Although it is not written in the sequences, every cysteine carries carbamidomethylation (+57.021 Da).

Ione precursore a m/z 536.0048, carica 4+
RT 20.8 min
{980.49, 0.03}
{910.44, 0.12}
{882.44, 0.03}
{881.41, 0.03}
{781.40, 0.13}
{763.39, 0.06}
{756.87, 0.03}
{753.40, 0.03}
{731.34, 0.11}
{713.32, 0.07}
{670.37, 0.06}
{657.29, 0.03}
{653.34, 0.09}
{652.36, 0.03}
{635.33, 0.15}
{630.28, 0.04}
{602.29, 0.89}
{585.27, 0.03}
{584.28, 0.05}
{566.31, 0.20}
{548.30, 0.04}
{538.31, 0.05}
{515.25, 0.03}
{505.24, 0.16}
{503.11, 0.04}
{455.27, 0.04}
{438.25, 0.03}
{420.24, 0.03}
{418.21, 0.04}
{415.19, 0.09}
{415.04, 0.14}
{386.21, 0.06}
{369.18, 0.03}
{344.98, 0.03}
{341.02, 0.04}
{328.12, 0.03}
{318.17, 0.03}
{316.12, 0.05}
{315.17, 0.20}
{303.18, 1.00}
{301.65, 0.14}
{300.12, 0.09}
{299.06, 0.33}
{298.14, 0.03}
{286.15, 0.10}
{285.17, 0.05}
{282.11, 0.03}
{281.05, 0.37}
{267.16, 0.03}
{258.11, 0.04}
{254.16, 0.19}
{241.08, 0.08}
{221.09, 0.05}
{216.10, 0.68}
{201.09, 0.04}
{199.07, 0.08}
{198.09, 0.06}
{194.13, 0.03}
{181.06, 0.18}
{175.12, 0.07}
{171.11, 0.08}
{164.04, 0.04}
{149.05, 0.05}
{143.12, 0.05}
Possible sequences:
1) SQVAEDPRPSQSQEPSDQR - 0.99
PTMs: none | Chemical formula: C85H137N29O36 | Error: +5.6 ppm | Cleavages seen: 12 of 18 | Species: Homo sapiens | Observed mass: 2139.990 Da
Ions assigned:
| m/z | ion |
|---|---|
| 175.12 | y1 |
| 303.18 | y2 |
| 418.21 | y3 |
| 505.24 | y4 |
| 602.29 | y5 |
| 301.65 | y5 2+ |
| 731.34 | y6 |
| 216.10 | b2 |
| 315.17 | b3 |
| 386.21 | b4 |
| 515.25 | b5 |
| 630.28 | b6 |
| 980.49 | b9 |
| 285.17 | y2-H2O |
| 286.15 | y2-NH3 |
| 584.28 | y5-H2O |
| 585.27 | y5-NH3 |
| 713.32 | y6-H2O |
| 198.09 | b2-H2O |
| 199.07 | b2-NH3 |
| 298.14 | b3-NH3 |
| 369.18 | b4-NH3 |
| 143.12 | internal-VA-CO |
| 171.11 | internal-VA |
| 201.09 | internal-AE |
| 254.16 | internal-PR |
| 258.11 | internal-QE |
| 282.11 | internal-PSD-H2O |
| 300.12 | internal-PSD |
| 316.12 | internal-AED |
| 415.19 | internal-VAED |
| 438.25 | internal-PRPS |
| 566.31 | internal-PRPSQ |
| 653.34 | internal-PRPSQS |
| 657.29 | internal-PSQSQE |

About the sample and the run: Sample organism: Homo sapiens. Protease: trypsin. The data were collected using HCD fragmentation.